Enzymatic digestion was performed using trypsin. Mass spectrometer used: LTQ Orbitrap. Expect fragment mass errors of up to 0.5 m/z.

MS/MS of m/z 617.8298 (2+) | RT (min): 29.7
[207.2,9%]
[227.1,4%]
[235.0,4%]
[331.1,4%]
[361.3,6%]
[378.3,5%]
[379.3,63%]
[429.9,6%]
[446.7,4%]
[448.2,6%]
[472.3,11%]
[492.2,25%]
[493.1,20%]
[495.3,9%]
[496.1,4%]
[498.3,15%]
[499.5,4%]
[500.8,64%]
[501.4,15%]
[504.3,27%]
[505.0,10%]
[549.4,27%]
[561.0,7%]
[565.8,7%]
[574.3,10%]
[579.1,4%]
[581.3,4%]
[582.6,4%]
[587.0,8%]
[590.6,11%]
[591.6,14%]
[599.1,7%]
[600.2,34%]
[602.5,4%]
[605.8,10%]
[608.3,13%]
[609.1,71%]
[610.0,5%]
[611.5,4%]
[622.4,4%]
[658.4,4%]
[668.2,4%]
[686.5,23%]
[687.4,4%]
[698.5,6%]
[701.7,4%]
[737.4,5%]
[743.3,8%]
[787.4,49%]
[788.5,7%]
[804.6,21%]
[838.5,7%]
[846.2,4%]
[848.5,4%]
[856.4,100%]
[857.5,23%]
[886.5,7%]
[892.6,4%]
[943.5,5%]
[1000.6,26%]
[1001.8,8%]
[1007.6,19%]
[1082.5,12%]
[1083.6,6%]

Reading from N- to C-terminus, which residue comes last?
Lysine, symbol K.

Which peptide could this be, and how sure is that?
SFGGVTHGLPEK(+6.02)
Reliability: high, 99%

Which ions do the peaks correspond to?
| m/z | ion |
|---|---|
| 207.2 | a2 |
| 235.0 | b2 |
| 331.1 | b4-H2O |
| 361.3 | y3-H2O |
| 379.3 | y3 |
| 448.2 | b5 |
| 472.3 | y9 2+ |
| 492.2 | y4 |
| 500.8 | y10 2+ |
| 549.4 | y5 or b6 |
| 574.3 | y11 2+ |
| 609.1 | precursor-H2O 2+ |
| 658.4 | a7 |
| 686.5 | y6 or b7 |
| 743.3 | b8 |
| 787.4 | y7 |
| 788.5 | y7 iso1 |
| 838.5 | b9-H2O |
| 856.4 | b9 |
| 857.5 | b9 iso1 |
| 886.5 | y8 |
| 943.5 | y9 |
| 1000.6 | y10 |
| 1082.5 | b11 |
| 1083.6 | b11 iso1 |

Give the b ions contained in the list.
b2, b5, b8, b9 and b11.

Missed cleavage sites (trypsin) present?
Zero.

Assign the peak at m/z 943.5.
The ion observed at m/z 943.5 is y9. It represents the last 9 residues (GVTHGLPEK), charge 1+.